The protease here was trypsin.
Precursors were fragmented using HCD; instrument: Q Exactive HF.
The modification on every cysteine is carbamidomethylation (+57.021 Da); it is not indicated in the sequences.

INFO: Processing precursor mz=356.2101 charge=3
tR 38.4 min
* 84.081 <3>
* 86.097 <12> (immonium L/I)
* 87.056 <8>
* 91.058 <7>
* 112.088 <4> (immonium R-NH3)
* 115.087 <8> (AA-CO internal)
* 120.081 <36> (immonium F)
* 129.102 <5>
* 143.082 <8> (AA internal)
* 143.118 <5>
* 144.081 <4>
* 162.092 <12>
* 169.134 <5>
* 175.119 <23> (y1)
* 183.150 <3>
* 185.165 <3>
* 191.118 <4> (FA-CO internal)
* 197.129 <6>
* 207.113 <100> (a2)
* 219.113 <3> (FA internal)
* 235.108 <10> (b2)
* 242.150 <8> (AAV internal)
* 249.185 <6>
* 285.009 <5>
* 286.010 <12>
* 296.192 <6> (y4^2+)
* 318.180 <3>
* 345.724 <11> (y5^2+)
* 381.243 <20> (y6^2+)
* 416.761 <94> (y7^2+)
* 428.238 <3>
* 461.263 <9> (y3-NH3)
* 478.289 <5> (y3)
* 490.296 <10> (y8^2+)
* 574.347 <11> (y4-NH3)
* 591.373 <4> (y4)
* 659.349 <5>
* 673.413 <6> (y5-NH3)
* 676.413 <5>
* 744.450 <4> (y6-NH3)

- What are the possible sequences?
  SFAAVIFRR
P(correct): 99%

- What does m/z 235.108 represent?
  The peak at m/z 235.108 is b2: the first 2 residues (SF), charge 1+.